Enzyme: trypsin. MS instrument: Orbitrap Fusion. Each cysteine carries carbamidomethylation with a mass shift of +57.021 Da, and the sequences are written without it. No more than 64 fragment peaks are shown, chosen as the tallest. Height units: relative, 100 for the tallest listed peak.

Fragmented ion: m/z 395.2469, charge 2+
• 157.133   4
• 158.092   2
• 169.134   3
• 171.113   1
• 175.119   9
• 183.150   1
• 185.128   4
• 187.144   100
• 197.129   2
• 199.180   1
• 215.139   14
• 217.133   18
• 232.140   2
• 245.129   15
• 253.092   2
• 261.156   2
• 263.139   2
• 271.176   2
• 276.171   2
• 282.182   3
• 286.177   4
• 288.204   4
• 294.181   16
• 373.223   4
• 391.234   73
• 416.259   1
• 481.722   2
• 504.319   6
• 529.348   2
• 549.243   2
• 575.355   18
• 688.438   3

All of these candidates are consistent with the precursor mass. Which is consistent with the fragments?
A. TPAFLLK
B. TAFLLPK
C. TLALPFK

TLALPFK, candidate C. b and y ions with a match: 1 for A, 1 for B and 7 for C.

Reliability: 99%
Identified fragments: y2 294.181; y3 391.234; y4 504.319; y5 575.355; y6 688.438; b2 215.139; b3 286.177; y2-H2O 276.171; y3-H2O 373.223; b2-H2O 197.129; a2 187.144; int(LA-CO) 157.133; int(LA) 185.128; int(PF-CO) 217.133; int(PF) 245.129; int(ALP) 282.182